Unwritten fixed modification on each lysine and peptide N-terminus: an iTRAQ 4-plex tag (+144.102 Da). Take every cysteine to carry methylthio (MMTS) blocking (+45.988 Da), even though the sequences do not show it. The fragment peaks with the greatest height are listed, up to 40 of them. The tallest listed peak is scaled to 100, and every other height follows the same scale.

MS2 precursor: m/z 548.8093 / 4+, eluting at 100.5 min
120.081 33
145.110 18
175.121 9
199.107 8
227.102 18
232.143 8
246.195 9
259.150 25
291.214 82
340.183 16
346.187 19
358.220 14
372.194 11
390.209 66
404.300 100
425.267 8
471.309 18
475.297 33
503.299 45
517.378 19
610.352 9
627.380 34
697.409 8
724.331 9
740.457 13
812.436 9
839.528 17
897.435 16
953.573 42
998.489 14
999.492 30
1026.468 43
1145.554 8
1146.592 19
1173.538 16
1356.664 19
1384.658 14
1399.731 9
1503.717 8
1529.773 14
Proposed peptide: STGIPETERAGVGEFILK
Match confidence: highly likely
Modifications: only the fixed ones
Chemical formula: C92[13C]6H162N24[15N]2O30
Intensity explained: 50%
Bonds covered: 8 of 17
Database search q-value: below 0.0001
Precursor neutral mass: 2191.208 Da
Residues the ladder does not order: T2-G3, P5-G11, V12-G13, E14-F15
Fragment matches:
  291.214 y1 +K
  404.300 y2 +L
  517.378 y3 +I
  475.297 y7++
  232.143 b1 +S
  390.209 b3 +TG
  503.299 b4 +I
  1399.731 b13
  372.194 b3-H2O
  812.436 b7-H2O
  199.107 int(PE-CO)
  227.102 int(PE)
  120.081 immonium F
  145.110 cleaved tag

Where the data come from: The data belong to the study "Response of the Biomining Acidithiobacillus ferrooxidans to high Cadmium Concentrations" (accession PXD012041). Source organism: Acidithiobacillus ferrooxidans ATCC 53993. Sample details: strain: ATCC 53993; material: cells; itraq mix: control (114), adapted to 100 mM CdSO4 (115), 60 min shock in 75 mM CdSO4 (116). Protein digestion was performed with trypsin. MS used: TripleTOF 5600.